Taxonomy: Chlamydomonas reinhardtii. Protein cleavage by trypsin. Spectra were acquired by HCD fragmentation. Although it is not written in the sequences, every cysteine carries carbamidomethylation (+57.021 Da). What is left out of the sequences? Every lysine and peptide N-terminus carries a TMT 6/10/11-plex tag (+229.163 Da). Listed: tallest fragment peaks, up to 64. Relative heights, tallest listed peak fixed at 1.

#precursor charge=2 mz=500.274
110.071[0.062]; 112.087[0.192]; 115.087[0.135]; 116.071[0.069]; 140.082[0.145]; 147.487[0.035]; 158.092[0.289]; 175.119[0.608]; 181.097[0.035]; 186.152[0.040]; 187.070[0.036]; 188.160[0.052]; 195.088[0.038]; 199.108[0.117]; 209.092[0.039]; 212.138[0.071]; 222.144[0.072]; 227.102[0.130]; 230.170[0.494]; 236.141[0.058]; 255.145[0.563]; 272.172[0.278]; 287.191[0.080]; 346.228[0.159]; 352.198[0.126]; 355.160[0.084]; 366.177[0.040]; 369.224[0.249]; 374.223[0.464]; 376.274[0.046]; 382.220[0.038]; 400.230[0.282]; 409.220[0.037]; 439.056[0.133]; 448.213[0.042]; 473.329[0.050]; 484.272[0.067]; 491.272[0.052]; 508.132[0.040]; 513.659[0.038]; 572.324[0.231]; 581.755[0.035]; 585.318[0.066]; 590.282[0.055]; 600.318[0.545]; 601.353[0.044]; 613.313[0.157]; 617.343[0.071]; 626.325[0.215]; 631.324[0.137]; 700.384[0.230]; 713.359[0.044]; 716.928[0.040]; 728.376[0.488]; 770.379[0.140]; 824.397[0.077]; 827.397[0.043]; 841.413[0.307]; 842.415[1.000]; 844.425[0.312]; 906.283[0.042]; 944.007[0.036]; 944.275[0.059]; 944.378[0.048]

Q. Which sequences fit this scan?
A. GSPEQPR (prob. 95%)

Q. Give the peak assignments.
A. 112.09 [immonium R-NH3] | 158.09 [y1-NH3] | 175.12 [y1] | 199.11 [internal PE-CO] | 209.09 [internal PE-H2O] | 227.10 [internal PE] | 230.17 [tag ion] | 255.15 [y2-NH3] | 272.17 [y2] | 287.19 [b1] | 346.23 [a2] | 355.16 [internal PEQ] | 374.22 [b2] | 382.22 [y3-H2O] | 400.23 [y3] | 491.27 [precursor-H2O^2] | 572.32 [a4] | 600.32 [b4] | 626.33 [y5] | 700.38 [a5] | 713.36 [y6] | 728.38 [b5]